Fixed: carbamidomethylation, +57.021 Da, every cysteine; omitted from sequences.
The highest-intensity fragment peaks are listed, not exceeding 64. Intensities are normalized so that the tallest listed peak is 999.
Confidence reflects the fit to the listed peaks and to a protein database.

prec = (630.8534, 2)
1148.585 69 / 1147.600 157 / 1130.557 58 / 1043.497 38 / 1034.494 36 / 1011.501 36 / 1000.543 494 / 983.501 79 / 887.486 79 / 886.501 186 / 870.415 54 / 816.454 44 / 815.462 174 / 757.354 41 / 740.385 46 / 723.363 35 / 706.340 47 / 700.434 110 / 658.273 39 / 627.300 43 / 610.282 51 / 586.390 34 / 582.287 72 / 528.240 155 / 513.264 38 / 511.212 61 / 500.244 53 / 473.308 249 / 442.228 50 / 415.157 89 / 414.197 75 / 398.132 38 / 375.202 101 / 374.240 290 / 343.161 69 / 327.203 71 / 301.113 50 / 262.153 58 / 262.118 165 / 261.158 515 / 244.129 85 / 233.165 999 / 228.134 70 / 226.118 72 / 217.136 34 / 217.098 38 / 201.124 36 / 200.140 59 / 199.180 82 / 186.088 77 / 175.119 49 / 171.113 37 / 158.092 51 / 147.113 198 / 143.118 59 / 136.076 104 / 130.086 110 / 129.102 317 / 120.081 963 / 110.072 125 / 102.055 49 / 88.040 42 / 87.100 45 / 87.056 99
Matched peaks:
mz,ion
147.11,y1
374.24,y3
473.31,y4
586.39,y5
700.43,y6
815.46,y7
886.50,y8
1147.60,y10
261.16,b2
375.20,b3
1000.54,b9
129.10,y1-H2O
130.09,y1-NH3
244.13,y2-NH3
658.27,b6-NH3
233.17,a2
158.09,internal NA-CO
186.09,internal NA
200.14,internal NI-CO
228.13,internal NI
262.12,internal FN
301.11,internal NAD
327.20,internal NIV
343.16,internal DNI
414.20,internal ADNI
415.16,internal NADN
442.23,internal DNIV
87.06,immonium N
88.04,immonium D
120.08,immonium F
What it could be:
1. IFNADNIVLNK (confidence 99%)
Molecular formula: C57H93N15O17
Calculated monoisotopic mass: 1259.6874 Da
Mass error: +3.9 ppm
Bonds covered: 10 of 10
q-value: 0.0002
Protein match: Mannitol-specific phosphotransferase enzyme IIA component (ANACAC_02724, B0MGK6)
Position in protein: 4-14
Order not shown by the fragments: none

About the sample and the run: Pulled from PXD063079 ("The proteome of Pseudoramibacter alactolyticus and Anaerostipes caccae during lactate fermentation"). Organisms in this study: Anaerostipes caccae and Pseudoramibacter alactolyticus. Sample details: material: cells; time: mid-exponential phase. Digest: trypsin. Run on Q Exactive, fragmented with HCD.